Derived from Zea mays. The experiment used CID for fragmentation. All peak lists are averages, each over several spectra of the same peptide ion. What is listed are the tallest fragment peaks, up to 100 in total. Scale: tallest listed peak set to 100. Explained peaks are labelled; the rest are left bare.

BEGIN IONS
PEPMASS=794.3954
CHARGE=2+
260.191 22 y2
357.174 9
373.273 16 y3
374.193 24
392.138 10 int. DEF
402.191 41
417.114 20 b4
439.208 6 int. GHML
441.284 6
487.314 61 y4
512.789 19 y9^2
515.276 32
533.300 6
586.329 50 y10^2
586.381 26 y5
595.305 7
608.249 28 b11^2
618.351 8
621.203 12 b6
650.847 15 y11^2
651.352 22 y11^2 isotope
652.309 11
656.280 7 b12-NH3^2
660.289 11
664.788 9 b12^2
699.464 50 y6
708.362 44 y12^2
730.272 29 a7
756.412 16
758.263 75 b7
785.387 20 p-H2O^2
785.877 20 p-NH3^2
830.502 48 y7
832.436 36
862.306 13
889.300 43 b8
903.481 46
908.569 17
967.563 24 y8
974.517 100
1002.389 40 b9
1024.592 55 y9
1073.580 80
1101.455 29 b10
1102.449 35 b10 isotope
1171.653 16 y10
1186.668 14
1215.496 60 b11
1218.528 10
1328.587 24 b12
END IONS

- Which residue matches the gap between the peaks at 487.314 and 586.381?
  They sit 99.067 apart, and that matches valine (V) (residue mass 99.068).

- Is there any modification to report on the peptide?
  The answer is no.

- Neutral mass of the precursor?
  (m/z − 1.00728) × 2 = 1586.776 Da.

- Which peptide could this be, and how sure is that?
  - GDDEFGHMLVNILK	99%

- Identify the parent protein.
  Fructokinase-2 (FRK2, Q6XZ78), residues 73 to 86.